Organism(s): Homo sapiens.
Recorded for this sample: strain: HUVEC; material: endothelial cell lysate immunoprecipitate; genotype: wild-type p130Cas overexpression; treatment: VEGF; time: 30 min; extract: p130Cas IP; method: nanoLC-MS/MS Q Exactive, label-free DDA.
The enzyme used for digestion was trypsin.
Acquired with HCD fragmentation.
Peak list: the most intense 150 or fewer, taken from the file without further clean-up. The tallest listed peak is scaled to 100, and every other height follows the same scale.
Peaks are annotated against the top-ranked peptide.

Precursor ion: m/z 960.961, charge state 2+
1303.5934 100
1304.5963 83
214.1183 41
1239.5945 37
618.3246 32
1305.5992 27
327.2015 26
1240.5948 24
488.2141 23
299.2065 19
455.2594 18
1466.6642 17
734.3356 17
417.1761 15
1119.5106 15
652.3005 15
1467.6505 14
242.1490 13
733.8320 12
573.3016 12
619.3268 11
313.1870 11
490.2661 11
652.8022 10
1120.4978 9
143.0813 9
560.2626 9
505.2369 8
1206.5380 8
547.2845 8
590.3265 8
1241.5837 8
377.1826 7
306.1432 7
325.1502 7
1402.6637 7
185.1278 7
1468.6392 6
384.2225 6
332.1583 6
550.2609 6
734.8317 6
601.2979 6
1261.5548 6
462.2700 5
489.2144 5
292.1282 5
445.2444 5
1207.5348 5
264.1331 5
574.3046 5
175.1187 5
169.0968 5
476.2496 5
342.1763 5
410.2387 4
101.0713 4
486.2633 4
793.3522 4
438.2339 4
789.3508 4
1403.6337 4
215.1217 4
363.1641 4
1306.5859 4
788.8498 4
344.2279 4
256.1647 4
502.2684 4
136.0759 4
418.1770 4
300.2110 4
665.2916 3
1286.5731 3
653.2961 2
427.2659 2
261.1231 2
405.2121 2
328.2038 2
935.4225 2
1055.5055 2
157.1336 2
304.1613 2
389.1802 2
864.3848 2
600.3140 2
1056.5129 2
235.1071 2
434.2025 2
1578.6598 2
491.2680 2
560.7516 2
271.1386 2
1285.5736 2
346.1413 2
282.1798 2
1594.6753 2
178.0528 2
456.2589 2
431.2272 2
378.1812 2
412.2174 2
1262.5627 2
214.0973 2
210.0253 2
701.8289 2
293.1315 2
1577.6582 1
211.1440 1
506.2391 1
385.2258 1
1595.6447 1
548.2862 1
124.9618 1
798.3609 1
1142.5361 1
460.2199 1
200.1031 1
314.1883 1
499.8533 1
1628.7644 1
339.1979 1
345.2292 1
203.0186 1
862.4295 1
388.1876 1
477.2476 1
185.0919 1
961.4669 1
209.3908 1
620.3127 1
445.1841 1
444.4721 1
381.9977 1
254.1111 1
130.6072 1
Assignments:
Q immonium	101.0713
Y immonium	136.0759
b2	143.0813
int(AL-CO)	157.1336
y1	175.1187
int(PS)	185.0919
int(AL)	185.1278
int(AQ)	200.1031
b3	214.1183
b3 iso1	215.1217
int(LQ)	242.1490
int(AAL)	256.1647
int(YP)	261.1231
int(QY-CO)	264.1331
int(AAQ)	271.1386
int(QY)	292.1282
int(QY) iso1	293.1315
a4	299.2065
a4 iso1	300.2110
y2	304.1613
int(ALQ)	313.1870
int(ALQ) iso1	314.1883
b4	327.2015
b4 iso1	328.2038
int(AALQ)	384.2225
int(AALQ) iso1	385.2258
int(QYP)	389.1802
int(LQY)	405.2121
a5	427.2659
b5-NH3	438.2339
b5	455.2594
b5 iso1	456.2589
int(ALQY)	476.2496
y4-CH4SO	486.2633
int(LQYP)	502.2684
y4	550.2609
y10²⁺	560.2626
a6	590.3265
b6-H2O	600.3140
b6-NH3	601.2979
b6	618.3246
b6 iso1	619.3268
y12²⁺	652.3005
y12²⁺ iso1	652.8022
y5	665.2916
y13-CH4SO²⁺	701.8289
y13²⁺	733.8320
y13²⁺ iso1	734.3356
y13²⁺ iso2	734.8317
y14-H2O²⁺	788.8498
y14-H2O²⁺ iso1	789.3508
y6	793.3522
y7	864.3848
y8	935.4225
y10-CH4SO	1055.5055
y10-CH4SO iso1	1056.5129
y10	1119.5106
y11-CH4SO	1142.5361
y11	1206.5380
y11 iso1	1207.5348
b13-NH3	1239.5945
b13-NH3 iso1	1240.5948
y12-H2O	1285.5736
y12-NH3	1286.5731
y12	1303.5934
y12 iso1	1304.5963
y12 iso2	1305.5992
y13-CH4SO	1402.6637
y13	1466.6642
ID: AAALQYPSPSAAQDM(ox)VER
Probability correct: 0.99
Modified residues: oxidation on M15
Calculated monoisotopic mass: 1919.9047 Da
Matched intensity: 73%
Backbone bonds with an ion: 14 of 17
Source protein: Breast cancer anti-estrogen resistance protein 1 (BCAR1, P56945)